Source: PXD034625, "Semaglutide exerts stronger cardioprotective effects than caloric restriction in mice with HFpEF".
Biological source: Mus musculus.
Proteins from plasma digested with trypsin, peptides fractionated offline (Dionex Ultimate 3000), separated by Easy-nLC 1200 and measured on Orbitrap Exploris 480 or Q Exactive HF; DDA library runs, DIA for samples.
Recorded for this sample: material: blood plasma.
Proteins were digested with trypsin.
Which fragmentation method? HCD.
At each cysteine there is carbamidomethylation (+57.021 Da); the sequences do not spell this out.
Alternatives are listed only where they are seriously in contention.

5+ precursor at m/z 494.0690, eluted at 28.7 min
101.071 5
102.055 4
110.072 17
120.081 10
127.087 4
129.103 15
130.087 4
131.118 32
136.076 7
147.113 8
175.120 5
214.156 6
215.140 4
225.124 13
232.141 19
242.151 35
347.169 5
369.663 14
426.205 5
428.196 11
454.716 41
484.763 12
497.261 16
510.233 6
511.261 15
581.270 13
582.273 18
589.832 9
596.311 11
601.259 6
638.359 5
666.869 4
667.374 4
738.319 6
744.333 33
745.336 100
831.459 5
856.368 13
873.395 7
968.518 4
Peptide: RAEDEHLGILGPPIHAN[Deamidated]VGDKVK (85%); other (15%)
Mods: deamidation on N17; Elemental formula: C108H176N32O34; Calculated mass: 2465.3027 Da; Error: +2.4 ppm; Protein match: Ceruloplasmin (Cp, Q61147); Location: 794-816; Taxon: Mus musculus; Precursor neutral mass: 2465.309 Da; Stretches of unproven order: R1-E5, P13-I14, A16-V22
Peaks accounted for:
immonium E	102.055
immonium H	110.072
y_1-H2O+	129.103
y_1-NH3+	130.087
y_1+	147.113
b_6++	369.663
b_7++	426.205
b_8++	454.716
y_9++	484.763
b_9++	511.261
y_11++	589.832
b_11++	596.311
b_5+	601.259
y_12++	638.359
y_13++	666.869
y_13++ isotope	667.374
b_6+	738.319
y_8+	831.459
y_9+	968.518